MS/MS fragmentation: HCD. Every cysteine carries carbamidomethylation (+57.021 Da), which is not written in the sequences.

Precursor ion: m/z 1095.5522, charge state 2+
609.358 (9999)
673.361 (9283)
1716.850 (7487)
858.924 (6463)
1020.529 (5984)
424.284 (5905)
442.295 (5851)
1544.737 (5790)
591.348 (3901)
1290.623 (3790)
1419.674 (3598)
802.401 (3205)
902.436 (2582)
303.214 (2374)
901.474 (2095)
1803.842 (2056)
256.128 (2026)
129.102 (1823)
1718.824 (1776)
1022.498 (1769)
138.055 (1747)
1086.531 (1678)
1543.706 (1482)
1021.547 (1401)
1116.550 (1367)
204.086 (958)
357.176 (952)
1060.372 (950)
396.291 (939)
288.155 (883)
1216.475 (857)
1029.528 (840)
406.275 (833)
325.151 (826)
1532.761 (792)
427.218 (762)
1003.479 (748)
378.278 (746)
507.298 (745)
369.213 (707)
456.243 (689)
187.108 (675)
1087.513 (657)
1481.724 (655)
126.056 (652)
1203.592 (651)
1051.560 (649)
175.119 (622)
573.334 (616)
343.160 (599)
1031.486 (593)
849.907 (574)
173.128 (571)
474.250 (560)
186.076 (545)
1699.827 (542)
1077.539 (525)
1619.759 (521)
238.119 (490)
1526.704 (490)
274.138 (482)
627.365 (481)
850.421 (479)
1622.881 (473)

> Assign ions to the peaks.
  303.214 y(2) +RK
  673.361 y(6)
  802.401 y(7) +E
  901.474 y(8) +V
  1029.528 y(9) +Q
  1116.550 y(10) +S
  1203.592 y(11) +S
  1290.623 y(12) +S
  1419.674 y(13) +E
  1532.761 y(14) +L
  1619.759 y(15) +S
  1716.850 y(16) +P
  858.924 y(16)++
  1803.842 y(17) +S
  902.436 y(17)++
  187.108 b(2) +VS
  274.138 b(3) +S
  474.250 b(5) +LS
  1022.498 b(20)++
  129.102 y(1)-H2O
  1699.827 y(16)-NH3
  849.907 y(16)-H2O++
  850.421 y(16)-NH3++
  256.128 b(3)-H2O
  369.213 b(4)-H2O
  456.243 b(5)-H2O
  1086.531 parent-H2O++
  288.155 internal SSL
  357.176 internal QVE
  427.218 internal PSLE

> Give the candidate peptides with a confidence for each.
VSSLSPSLESSSQVEPGTDRK, 99%

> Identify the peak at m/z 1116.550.
The ion observed at m/z 1116.550 is y(10). It represents the last 10 residues (SQVEPGTDRK), charge 1+.

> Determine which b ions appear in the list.
b2, b3, b5 and b20.

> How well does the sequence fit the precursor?
The calculated value is m/z 1095.5479, and the resulting error is +4.0 ppm.

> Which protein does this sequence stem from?
Enoyl-CoA delta isomerase 2 (ECI2, O75521), residues 115 to 135.